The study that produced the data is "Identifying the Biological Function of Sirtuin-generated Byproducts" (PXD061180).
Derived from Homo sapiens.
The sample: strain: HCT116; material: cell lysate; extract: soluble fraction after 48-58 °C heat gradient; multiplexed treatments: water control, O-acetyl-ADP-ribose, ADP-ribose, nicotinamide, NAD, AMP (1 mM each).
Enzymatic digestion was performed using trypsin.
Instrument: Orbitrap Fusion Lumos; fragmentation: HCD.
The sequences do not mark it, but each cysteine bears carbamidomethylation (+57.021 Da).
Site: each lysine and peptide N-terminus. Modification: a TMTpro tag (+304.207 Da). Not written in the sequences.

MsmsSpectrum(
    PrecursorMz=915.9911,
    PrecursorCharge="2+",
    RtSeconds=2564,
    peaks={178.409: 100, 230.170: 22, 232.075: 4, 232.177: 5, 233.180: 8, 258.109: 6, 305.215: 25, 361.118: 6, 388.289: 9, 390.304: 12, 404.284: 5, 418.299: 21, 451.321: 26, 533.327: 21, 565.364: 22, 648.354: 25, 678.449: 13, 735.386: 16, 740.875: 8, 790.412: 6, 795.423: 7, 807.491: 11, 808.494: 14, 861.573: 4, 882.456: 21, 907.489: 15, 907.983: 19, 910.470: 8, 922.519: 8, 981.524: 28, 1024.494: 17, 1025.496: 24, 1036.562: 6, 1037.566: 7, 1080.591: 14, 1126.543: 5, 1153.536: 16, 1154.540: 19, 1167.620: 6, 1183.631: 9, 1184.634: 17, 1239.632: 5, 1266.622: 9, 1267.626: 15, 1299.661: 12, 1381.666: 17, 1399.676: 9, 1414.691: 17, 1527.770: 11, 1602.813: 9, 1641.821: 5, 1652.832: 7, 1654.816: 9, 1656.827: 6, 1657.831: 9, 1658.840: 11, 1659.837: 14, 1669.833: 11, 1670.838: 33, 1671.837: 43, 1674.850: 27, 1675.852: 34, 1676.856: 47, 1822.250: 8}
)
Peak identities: 451.321 -> y1 +K | 565.364 -> y2 +N | 678.449 -> y3 +L | 807.491 -> y4 +E | 922.519 -> y5 +D | 1036.562 -> y6 +N | 1183.631 -> y7 +F | 418.299 -> b1 +I | 533.327 -> b2 +D | 648.354 -> b3 +D | 795.423 -> b4 +F | 1024.494 -> b6 +ND | 1153.536 -> b7 +E | 1266.622 -> b8 +L | 390.304 -> a1 | 305.215 -> tag ion | 1037.566 -> y6 13C | 1154.540 -> b7 13C
Putative peptide: IDDFNDELNK
Match confidence: 99%
Not ruled out: nothing close
Modifications: only the fixed ones
Formula: C68[13C]14H129N15[15N]4O27
Calculated mass: 1829.9656 Da
Explained intensity: 27%
Bond coverage: 9 of 9
Organism: Homo sapiens
Measured neutral mass: 1829.968 Da